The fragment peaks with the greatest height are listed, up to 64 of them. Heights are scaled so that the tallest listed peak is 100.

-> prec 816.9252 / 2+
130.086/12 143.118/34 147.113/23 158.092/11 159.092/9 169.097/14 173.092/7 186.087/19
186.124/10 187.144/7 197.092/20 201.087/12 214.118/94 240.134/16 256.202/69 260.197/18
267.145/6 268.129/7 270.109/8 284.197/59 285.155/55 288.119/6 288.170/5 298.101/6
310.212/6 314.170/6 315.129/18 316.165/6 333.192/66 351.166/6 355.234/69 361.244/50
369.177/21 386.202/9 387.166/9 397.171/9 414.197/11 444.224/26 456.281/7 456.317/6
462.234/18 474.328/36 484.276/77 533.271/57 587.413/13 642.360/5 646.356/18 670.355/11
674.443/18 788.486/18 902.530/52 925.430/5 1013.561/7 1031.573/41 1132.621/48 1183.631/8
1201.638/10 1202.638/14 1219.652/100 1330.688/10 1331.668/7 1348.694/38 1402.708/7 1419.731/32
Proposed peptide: VNAESTENNSLLTIK
ID confidence: 99%
Mods: none
Molecular formula: C68H117N19O27
Monoisotopic mass: 1631.8366 Da
Explained intensity: 57%
Bonds covered: 13 of 14
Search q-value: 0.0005
Taxon: Mus musculus
Precursor neutral mass: 1631.836 Da
Residues whose order the peaks leave open: V1-N2
Identified fragments:
147.113 → y1
260.197 → y2
361.244 → y3
474.328 → y4
587.413 → y5
674.443 → y6
788.486 → y7
902.530 → y8
1031.573 → y9
1132.621 → y10
1219.652 → y11
1348.694 → y12
1419.731 → y13
214.118 → b2
285.155 → b3
414.197 → b4
130.086 → y1-NH3
456.317 → y4-H2O
1013.561 → y9-H2O
1201.638 → y11-H2O
1330.688 → y12-H2O
1331.668 → y12-NH3
1402.708 → y13-NH3
197.092 → b2-NH3
267.145 → b3-H2O
268.129 → b3-NH3
397.171 → b4-NH3
186.124 → a2
386.202 → a4
158.092 → int. NA-CO
173.092 → int. AE-CO
186.087 → int. NA
201.087 → int. AE
270.109 → int. AES-H2O
288.119 → int. AES
315.129 → int. NAE
1202.638 → y11-H2O isotope

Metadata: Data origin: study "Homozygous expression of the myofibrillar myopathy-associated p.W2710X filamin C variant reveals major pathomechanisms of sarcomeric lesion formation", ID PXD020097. This sample is of Mus musculus origin. Sample details: material: soleus muscle fiber sarcoplasm, laser-microdissected; extract: tryptic digest. Protease for the digest: trypsin. Spectra from Q Exactive.